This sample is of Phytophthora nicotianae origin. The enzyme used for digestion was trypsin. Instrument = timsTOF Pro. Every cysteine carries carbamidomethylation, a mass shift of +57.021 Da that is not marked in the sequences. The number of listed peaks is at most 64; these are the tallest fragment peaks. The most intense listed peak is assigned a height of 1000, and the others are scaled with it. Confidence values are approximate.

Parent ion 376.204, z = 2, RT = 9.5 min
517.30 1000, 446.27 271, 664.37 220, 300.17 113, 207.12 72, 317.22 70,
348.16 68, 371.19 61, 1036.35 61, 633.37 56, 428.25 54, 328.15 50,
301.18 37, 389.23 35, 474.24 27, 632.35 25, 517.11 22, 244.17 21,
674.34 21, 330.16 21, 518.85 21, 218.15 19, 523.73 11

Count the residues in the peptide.
Peptide length = 7 residues.

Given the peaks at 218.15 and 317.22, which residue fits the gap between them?
The separation is 99.07, consistent with valine (V) at residue mass 99.07.

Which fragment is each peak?
218.15 y2+ +AK; 317.22 y3+ +V; 446.27 y4+ +E; 517.30 y5+ +A; 664.37 y6+ +F; 428.25 y4-H2O+; 207.12 a2+; 348.16 internal FAE; 371.19 internal AEVA

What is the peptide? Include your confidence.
{"SFAEVAK": 0.99}

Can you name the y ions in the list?
y2, y3, y4, y5 and y6.

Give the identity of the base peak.
It is y5+ at m/z 517.30: the last 5 residues (AEVAK), charge 1+.

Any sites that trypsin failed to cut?
It has none.

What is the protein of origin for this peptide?
Eukaryotic translation initiation factor 2-alpha kinase 4 (AM588_10007960, A0A0W8DKG6), residues 227 to 233 (other genes whose proteins hold it: 7).